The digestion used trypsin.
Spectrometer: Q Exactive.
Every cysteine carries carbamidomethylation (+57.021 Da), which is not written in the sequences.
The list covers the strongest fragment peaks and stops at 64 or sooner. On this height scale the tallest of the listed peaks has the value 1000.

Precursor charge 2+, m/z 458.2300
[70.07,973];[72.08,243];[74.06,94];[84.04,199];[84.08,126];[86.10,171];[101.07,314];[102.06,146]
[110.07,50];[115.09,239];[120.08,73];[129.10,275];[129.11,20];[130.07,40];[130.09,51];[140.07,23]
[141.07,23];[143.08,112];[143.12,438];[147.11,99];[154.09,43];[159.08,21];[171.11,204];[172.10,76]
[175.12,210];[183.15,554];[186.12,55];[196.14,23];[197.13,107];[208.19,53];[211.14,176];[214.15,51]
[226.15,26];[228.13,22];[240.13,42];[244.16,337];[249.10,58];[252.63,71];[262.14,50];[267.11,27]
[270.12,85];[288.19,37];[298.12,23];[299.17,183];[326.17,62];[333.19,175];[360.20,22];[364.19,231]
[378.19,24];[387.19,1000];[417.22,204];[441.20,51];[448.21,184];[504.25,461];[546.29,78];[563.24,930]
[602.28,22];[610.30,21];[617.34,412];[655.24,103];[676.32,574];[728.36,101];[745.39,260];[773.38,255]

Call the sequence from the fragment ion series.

Since the precursor at m/z 458.2300 has charge 2+, its neutral mass is 914.445 Da.

y ions in order from the C-terminus, measured from water plus a proton (19.018):
y1 175.12: +156.10 = R
y3 333.19: +158.07 = a gap (could be A + S, or G + T, in either order)
y4 448.21: +115.02 = D
y5 563.24: +115.03 = D
y6 676.32: +113.08 = L/I
y7 773.38: +97.06 = P
From the final y ion to the whole peptide (MH+): 142.07 = perhaps A + A

Take a proton (1.007) as the start and read the b series from the N-terminus:
b2 143.08: +142.07 = perhaps A + A
b3 240.13: +97.05 = P

What the steps support is {142.07}PLDD{158.07}R; they leave the rest open. I and L are not distinguished.

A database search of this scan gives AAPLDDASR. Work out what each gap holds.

142.07 Da is AA, whose residues add up to 142.074.
158.07 Da is AS, whose residues add up to 158.069.
Calculated mass 914.446 Da; observed 914.445 Da.

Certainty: confident, 99%
Fragment annotation: y7++ = 387.19; imm. P = 70.07; y5 = 563.24; y6 = 676.32; int(PL-CO) = 183.15; y7 = 773.38; a2 = 115.09; y1 = 175.12; y4 = 448.21; int(PL) = 211.14; y3 = 333.19; imm. L/I = 86.10; b2 = 143.08; int(PLD) = 326.17; int(PLDD) = 441.20; b3 = 240.13; y7-H2O++ = 378.19; int(AS-H2O) = 141.07; int(AS) = 159.08; imm. R = 129.11
Probably mixed in: AVQLSGGQR/2 at m/z 458.25, with b2 = 171.11; b3 = 299.17; y3 = 360.20; y4 = 417.22; y5 = 504.25; y6 = 617.34; y7 = 745.39